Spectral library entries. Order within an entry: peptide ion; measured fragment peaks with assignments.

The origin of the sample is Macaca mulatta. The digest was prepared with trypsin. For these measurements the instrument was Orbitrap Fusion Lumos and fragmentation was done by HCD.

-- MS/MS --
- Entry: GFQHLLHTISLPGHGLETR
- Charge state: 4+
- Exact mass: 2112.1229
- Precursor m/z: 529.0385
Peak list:
m=173.128;h=0.16 [internal-IS-CO]
m=177.102;h=0.74 [a2]
m=178.208;h=0.18
m=187.144;h=0.17 [internal-TI-CO]
m=201.123;h=0.09 [internal-IS]
m=205.097;h=0.10 [b2]
m=215.139;h=0.09 [internal-TI]
m=251.150;h=0.13 [internal-HL]
m=276.167;h=0.35 [y2]
m=302.172;h=0.08 [internal-TIS]
m=356.692;h=0.46 [y6++]
m=392.728;h=0.08
m=403.227;h=0.14
m=405.211;h=0.12 [y3]
m=417.225;h=0.23 [b7++]
m=433.728;h=0.81 [y8++]
m=445.742;h=0.09
m=458.746;h=0.12 [b8-H2O++]
m=467.750;h=0.21 [b8++]
m=469.258;h=0.16
m=469.508;h=0.12
m=473.257;h=0.09 [y13+++]
m=473.512;h=0.08
m=473.590;h=0.09 [y13+++ M+1]
m=473.762;h=0.14
m=474.013;h=0.11
m=490.272;h=0.10 [y9++]
m=515.283;h=0.08 [b9-H2O++]
m=518.294;h=0.15 [y4]
m=520.284;h=0.13
m=524.537;h=0.34 [p-H2O++++]
m=524.787;h=0.51 [p-NH3++++]
m=525.037;h=0.34 [p-NH3++++ M+1]
m=533.787;h=0.16 [y10++]
m=534.289;h=0.27
m=548.644;h=0.08 [y15+++]
m=558.801;h=0.11 [b10-H2O++]
m=567.807;h=0.12 [b10++]
m=575.315;h=1.00 [y5]
m=583.301;h=0.14 [b5]
m=583.825;h=0.08
m=584.321;h=0.08
m=588.331;h=0.10
m=590.330;h=0.09 [y11++]
m=594.333;h=0.12 [y16+++]
m=594.667;h=0.20 [y16+++ M+1]
m=615.347;h=0.09 [b11-H2O++]
m=615.841;h=0.08 [b11-NH3++]
m=625.345;h=0.13
m=631.013;h=0.10
m=631.344;h=0.19
m=634.348;h=0.13
m=634.849;h=0.14
m=640.852;h=0.11 [y12++]
m=659.403;h=0.09
m=692.378;h=0.09 [b13-H2O++]
m=696.384;h=0.17 [b6]
m=701.381;h=0.12 [b13++]
m=708.933;h=0.08
m=712.384;h=0.09
m=769.394;h=0.22 [y7]
m=833.442;h=0.08 [b7]
m=866.448;h=0.84 [y8]
m=1066.564;h=0.17 [y10]
Reliability: 0.99

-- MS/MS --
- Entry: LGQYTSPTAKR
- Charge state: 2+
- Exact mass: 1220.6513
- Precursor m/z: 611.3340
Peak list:
m=115.402;h=0.05
m=116.538;h=0.05
m=129.102;h=0.17
m=131.453;h=0.06
m=136.076;h=0.08 [Y immonium]
m=143.118;h=0.06 [a2]
m=149.139;h=0.11
m=149.150;h=0.16
m=149.168;h=1.00
m=149.187;h=0.24
m=149.198;h=0.08
m=171.114;h=0.08 [b2]
m=173.595;h=0.06
m=175.119;h=0.15 [y1]
m=178.065;h=0.08
m=178.191;h=0.08
m=178.219;h=0.09
m=195.089;h=0.12
m=244.166;h=0.13
m=263.237;h=0.07
m=299.172;h=0.35 [b3]
m=356.073;h=0.11
m=517.276;h=0.17 [y9-H2O++]
m=517.772;h=0.30 [y9-NH3++]
m=518.266;h=0.15
m=526.285;h=0.09 [y9++]
m=546.276;h=0.10 [y10-NH3++]
m=554.790;h=0.13 [y10++]
m=555.302;h=0.09
m=572.353;h=0.33 [y5]
m=602.319;h=0.13
m=602.824;h=0.23 [p-NH3++]
m=659.385;h=0.49 [y6]
m=760.432;h=0.83 [y7]
m=789.776;h=0.10
m=885.714;h=0.09
m=923.497;h=0.70 [y8]
m=978.469;h=0.15
m=1108.569;h=0.15 [y10]
Reliability: 0.99

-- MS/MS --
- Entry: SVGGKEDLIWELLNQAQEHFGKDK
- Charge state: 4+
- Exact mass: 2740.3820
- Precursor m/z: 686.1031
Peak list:
m=159.092;h=0.89 [W immonium]
m=159.113;h=0.62 [a2]
m=170.061;h=0.09
m=178.212;h=0.39
m=187.109;h=0.20 [b2]
m=215.140;h=0.07
m=243.110;h=0.07 [internal-NQ]
m=262.143;h=0.10 [y2]
m=299.104;h=0.07
m=316.132;h=0.31 [internal-WE]
m=426.238;h=0.07
m=427.239;h=0.09
m=447.260;h=0.13 [y4]
m=473.276;h=0.24
m=522.319;h=0.12
m=530.274;h=0.11 [y9++]
m=540.327;h=0.10
m=543.289;h=0.12 [b10++]
m=585.293;h=0.07 [y10-H2O++]
m=594.318;h=0.18
m=600.307;h=0.21
m=607.815;h=0.08 [b11++]
m=609.308;h=0.17
m=614.980;h=0.08 [y15+++]
m=634.305;h=0.08
m=634.806;h=0.08
m=642.806;h=0.14 [y11-NH3++]
m=651.325;h=0.58 [y11++]
m=668.414;h=0.12
m=673.330;h=0.12 [b7]
m=699.356;h=0.09 [y12-NH3++]
m=707.866;h=0.64 [y12++]
m=713.391;h=0.33 [y6-H2O]
m=731.390;h=0.14 [y6]
m=755.902;h=0.08 [y13-NH3++]
m=764.408;h=0.64 [y13++]
m=768.394;h=0.07 [b8-H2O]
m=786.409;h=0.83 [b8]
m=798.898;h=0.07
m=817.925;h=0.07
m=819.927;h=0.18 [y14-H2O++]
m=828.933;h=0.46 [y14++]
m=842.369;h=0.07
m=846.767;h=0.07
m=852.445;h=0.24 [y22+++]
m=860.439;h=0.08 [y7]
m=871.493;h=0.09
m=895.521;h=0.07
m=899.493;h=1.00 [b9]
m=913.462;h=0.13 [y15-NH3++]
m=921.974;h=0.60 [y15++]
m=979.014;h=0.10
m=988.494;h=0.12 [y8]
m=996.736;h=0.09
m=1028.522;h=0.23
m=1040.529;h=0.07
m=1059.545;h=0.25 [y9]
m=1085.580;h=0.14 [b10]
m=1087.255;h=0.07
m=1141.612;h=0.08
m=1157.604;h=0.08
m=1187.603;h=0.07 [y10]
m=1214.625;h=0.18 [b11]
m=1301.643;h=0.16 [y11]
Reliability: 0.99

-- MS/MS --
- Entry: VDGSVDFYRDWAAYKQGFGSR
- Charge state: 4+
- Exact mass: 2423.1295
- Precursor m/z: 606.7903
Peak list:
m=169.097;h=0.21
m=178.204;h=0.33
m=178.224;h=0.25
m=187.108;h=0.26 [a2]
m=215.103;h=0.27 [b2]
m=226.120;h=0.06
m=260.089;h=0.09 [internal-DGS]
m=292.167;h=0.08 [internal-YK]
m=308.198;h=0.19
m=316.128;h=0.07
m=323.654;h=0.18
m=341.147;h=0.09 [b4-H2O]
m=366.177;h=0.07
m=377.155;h=0.28
m=390.212;h=0.14 [y7++]
m=418.208;h=0.07
m=421.283;h=0.08
m=471.745;h=0.13 [y8++]
m=507.262;h=0.08 [y9++]
m=523.264;h=0.40 [y5]
m=549.249;h=0.10
m=549.778;h=0.06
m=598.777;h=0.07
m=616.814;h=0.18
m=617.967;h=0.10 [y15+++]
m=618.309;h=0.13
m=625.822;h=0.09
m=634.300;h=0.09 [y6-NH3]
m=635.818;h=0.13 [y11++]
m=646.300;h=0.40
m=651.323;h=0.64 [y6]
m=656.317;h=0.11 [y16+++]
m=665.342;h=0.07
m=689.320;h=0.19
m=689.670;h=0.19
m=691.386;h=0.07
m=722.865;h=0.07
m=731.682;h=0.12
m=737.354;h=0.63 [y19+++]
m=737.689;h=1.00 [y19+++ M+1]
m=751.283;h=0.07
m=753.301;h=0.25
m=769.691;h=0.12
m=770.025;h=0.21
m=775.696;h=0.63 [y20+++]
m=779.412;h=0.36 [y7]
m=853.423;h=0.07
m=867.446;h=0.20
m=926.443;h=0.09 [y15++]
m=942.481;h=0.18 [y8]
m=961.510;h=0.08
m=962.511;h=0.08
m=983.963;h=0.21 [y16++]
m=984.471;h=0.31 [y16++ M+1]
m=1013.521;h=0.13 [y9]
m=1025.446;h=0.07
m=1033.494;h=0.08 [y17++]
m=1232.616;h=0.13
m=1250.626;h=0.19
m=1268.571;h=0.11
m=1383.592;h=0.10
m=1384.616;h=0.08
m=1431.625;h=0.09
m=1546.651;h=0.09
Reliability: 0.99